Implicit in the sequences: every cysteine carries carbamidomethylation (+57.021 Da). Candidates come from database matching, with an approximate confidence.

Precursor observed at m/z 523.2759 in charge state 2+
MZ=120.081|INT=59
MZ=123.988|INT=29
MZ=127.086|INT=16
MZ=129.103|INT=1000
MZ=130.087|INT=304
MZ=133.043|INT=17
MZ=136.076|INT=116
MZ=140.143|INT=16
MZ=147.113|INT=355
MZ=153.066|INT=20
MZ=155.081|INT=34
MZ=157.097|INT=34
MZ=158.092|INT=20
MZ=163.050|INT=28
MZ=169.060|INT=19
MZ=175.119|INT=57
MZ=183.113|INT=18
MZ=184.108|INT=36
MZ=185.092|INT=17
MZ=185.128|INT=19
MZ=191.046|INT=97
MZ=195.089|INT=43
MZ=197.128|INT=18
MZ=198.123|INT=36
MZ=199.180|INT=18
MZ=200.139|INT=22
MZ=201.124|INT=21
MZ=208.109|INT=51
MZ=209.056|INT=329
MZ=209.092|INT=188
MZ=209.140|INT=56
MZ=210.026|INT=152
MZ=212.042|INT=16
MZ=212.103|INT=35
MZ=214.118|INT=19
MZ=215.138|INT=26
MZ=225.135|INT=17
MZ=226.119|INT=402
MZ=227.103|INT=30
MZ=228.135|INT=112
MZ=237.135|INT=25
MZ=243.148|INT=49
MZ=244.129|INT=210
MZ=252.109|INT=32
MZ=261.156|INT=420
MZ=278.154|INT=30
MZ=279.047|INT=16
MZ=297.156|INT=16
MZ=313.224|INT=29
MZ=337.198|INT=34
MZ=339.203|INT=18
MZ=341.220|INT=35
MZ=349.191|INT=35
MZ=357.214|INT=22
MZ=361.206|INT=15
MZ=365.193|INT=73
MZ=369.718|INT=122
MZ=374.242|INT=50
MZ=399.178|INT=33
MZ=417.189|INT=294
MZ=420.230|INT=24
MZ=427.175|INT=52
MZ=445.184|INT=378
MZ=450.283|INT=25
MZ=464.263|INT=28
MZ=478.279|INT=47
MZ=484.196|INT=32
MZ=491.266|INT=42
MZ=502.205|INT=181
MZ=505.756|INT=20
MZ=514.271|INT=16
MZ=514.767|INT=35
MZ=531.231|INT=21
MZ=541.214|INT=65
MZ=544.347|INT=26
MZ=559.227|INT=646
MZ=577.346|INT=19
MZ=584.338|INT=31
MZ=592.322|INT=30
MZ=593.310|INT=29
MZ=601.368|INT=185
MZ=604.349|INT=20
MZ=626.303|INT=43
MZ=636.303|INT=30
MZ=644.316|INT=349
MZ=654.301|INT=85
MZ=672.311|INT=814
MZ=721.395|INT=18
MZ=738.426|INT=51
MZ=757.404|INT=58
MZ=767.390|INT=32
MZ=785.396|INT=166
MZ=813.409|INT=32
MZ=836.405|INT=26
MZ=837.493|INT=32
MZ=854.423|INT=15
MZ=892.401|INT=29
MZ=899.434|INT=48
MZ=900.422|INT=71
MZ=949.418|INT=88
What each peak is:
* 147.113 = y(1) +K
* 261.156 = y(2) +N
* 374.242 = y(3) +I
* 544.347 = y(5) +GL
* 601.368 = y(6) +G
* 738.426 = y(7) +H
* 369.718 = y(7)^2
* 837.493 = y(8) +V
* 209.056 = b(2) +E[+21.9819]G
* 445.184 = b(4) +VH
* 502.205 = b(5) +G
* 559.227 = b(6) +G
* 672.311 = b(7) +L
* 785.396 = b(8) +I
* 899.434 = b(9) +N
* 129.103 = y(1)-18
* 130.087 = y(1)-17
* 243.148 = y(2)-18
* 244.129 = y(2)-17
* 357.214 = y(3)-17
* 584.338 = y(6)-17
* 721.395 = y(7)-17
* 361.206 = y(7)-17^2
* 191.046 = b(2)-18
* 427.175 = b(4)-18
* 484.196 = b(5)-18
* 541.214 = b(6)-18
* 654.301 = b(7)-18
* 767.390 = b(8)-18
* 417.189 = a(4)
* 531.231 = a(6)
* 644.316 = a(7)
* 757.404 = a(8)
* 514.271 = prec-18^2
* 514.767 = prec-17^2
* 157.097 = int. GV
* 195.089 = int. HG
* 200.139 = int. IN-28
* 209.140 = int. VH-28
* 228.135 = int. IN
* 237.135 = int. VH
* 252.109 = int. HGG
* 341.220 = int. LIN
* 365.193 = int. HGGL
Possible sequences:
1. EGVHGGLINK with a sodium ion in place of a proton (+21.982 Da) (unlocalised) (prob. 0.90)
Protein match: Profilin-1 (PFN1, P07737) | Measured neutral mass: 1044.537 Da

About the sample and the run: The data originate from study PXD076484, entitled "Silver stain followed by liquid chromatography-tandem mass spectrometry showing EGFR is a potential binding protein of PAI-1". Organism: Homo sapiens. Experimental condition: strain: Panc-1; material: pancreatic ductal adenocarcinoma cells; treatment: pull-down with bait Flag-PAI-1; extract: anti-Flag immunoprecipitate. Digestion enzyme: trypsin. Fragmentation: HCD; instrument: Q Exactive Plus.